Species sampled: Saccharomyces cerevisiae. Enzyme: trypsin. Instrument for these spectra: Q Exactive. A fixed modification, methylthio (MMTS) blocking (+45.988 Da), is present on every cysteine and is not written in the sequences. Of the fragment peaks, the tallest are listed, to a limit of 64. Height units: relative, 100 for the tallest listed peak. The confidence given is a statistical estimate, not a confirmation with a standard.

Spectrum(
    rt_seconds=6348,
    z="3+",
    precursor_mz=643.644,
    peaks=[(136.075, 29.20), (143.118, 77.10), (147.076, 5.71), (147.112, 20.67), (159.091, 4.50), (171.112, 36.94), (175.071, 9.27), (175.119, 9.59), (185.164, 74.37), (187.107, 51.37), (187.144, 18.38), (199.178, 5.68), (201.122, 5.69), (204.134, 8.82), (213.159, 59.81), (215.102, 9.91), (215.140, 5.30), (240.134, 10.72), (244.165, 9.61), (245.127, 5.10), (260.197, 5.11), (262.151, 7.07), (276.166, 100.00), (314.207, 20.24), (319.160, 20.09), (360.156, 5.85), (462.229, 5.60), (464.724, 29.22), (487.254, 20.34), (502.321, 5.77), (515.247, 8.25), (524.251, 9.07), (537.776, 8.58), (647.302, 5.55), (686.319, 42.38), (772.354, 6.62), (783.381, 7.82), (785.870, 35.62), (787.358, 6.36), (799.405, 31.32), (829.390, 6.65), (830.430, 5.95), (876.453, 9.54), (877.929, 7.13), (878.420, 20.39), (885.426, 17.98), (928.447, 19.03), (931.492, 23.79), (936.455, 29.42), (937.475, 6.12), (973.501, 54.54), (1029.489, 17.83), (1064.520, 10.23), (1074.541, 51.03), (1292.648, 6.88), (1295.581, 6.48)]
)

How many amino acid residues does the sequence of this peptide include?
17 residues.

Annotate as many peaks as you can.
143.12: a2; 171.11: b2; 175.12: y1; 240.13: b3-H2O; 276.17: y2; 360.16: internal PFD; 462.23: y4; 524.25: y9-NH3++; 686.32: y6; 785.87: y13++; 799.41: y7; 936.46: y8; 1064.52: y9

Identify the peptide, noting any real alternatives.
1) GISTPFDFQHISHADTR - confident

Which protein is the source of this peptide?
GTPase-interacting component 2 (GIC2, Q06648), residues 133 to 149.

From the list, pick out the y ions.
y1, y2, y4, y6, y7, y8, y9 and y13.